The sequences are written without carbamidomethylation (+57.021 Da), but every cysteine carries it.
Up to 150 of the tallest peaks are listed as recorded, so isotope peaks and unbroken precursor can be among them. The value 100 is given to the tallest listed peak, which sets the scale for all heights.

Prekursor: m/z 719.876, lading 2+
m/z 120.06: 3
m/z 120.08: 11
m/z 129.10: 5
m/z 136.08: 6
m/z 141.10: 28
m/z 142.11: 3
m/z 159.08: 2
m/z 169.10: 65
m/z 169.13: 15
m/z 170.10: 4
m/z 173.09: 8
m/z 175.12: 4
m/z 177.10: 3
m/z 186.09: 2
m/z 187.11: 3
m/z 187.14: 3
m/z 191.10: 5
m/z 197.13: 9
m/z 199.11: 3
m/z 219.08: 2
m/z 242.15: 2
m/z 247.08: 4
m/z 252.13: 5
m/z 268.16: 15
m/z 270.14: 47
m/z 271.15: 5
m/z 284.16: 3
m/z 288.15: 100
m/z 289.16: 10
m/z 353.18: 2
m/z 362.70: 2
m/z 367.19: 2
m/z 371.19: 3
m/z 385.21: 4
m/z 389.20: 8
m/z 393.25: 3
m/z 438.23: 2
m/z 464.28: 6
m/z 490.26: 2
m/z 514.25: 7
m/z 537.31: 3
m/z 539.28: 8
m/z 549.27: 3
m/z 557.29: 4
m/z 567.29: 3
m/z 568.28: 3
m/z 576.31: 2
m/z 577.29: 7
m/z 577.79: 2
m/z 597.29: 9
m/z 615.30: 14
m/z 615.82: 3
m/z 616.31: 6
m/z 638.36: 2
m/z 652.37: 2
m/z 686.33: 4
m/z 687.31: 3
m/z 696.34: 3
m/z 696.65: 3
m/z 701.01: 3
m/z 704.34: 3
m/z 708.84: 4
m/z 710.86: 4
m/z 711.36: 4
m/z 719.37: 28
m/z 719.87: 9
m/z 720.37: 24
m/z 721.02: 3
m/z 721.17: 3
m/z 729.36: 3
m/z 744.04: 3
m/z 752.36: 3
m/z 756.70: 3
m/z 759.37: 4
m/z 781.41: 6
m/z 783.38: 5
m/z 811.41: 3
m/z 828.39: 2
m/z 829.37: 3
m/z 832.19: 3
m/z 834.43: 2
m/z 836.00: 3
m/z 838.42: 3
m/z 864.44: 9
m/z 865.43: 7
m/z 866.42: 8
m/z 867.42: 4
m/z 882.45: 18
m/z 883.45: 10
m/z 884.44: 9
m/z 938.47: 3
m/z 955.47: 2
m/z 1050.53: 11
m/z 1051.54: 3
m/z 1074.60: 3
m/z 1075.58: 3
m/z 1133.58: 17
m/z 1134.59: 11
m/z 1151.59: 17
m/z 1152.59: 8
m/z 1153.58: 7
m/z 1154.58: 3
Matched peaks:
y1+ +T: 120.06
y2+ +A: 191.10
y3+ +P: 288.15
y4+ +T: 389.20
y6+ +PA: 557.29
b2+ +AP: 169.10
b3+ +V: 268.16
b5+ +PV: 464.28
b7+ +ST: 652.37
b8+ +E: 781.41
b9+ +T: 882.45
b11+ +PA: 1050.53
b12+ +T: 1151.59
y2-H2O+: 173.09
y3-H2O+: 270.14
y4-H2O+: 371.19
y6-H2O+: 539.28
y12-H2O+: 1153.58
b9-H2O+: 864.44
b12-H2O+: 1133.58
a2+: 141.10
precursor-H2O++: 710.86
precursor++: 719.87
internal PV-CO: 169.13
internal VS: 187.11
internal PV: 197.13
internal TP: 199.11
internal PVS: 284.16
internal PATP: 367.19
internal PVST: 385.21
internal PVPV: 393.25
internal PVSTE: 514.25
internal PVSTET: 615.30
a2+ M+1: 142.11
b2+ M+1: 170.10
y3-H2O+ M+1: 271.15
y3+ M+1: 289.16
precursor-H2O++ M+1: 711.36
b9+ M+1: 883.45
b11+ M+1: 1051.54
b12+ M+1: 1152.59
y12-H2O+ M+1: 1154.58
Putative peptide: APVPVSTETPATPAT (prob. 99%)
PTMs: none | Molecular formula: C63H103N15O23 | Calculated monoisotopic mass: 1437.7351 Da | Explained intensity: 66% | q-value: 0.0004 | Protein: Eukaryotic translation initiation factor 4E-2 (ife-2, Q21693) | Stretches of unproven order: A1-P2, P4-V5, S6-T7, P10-A11

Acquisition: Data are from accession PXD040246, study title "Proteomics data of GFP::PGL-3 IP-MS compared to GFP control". The specimen is from Caenorhabditis elegans. Recorded for this sample: material: embryos; treatment: heat stress (26 °C); extract: GFP-Trap immunoprecipitation. Protein cleavage by trypsin. Run on Orbitrap Exploris 480, fragmented with HCD.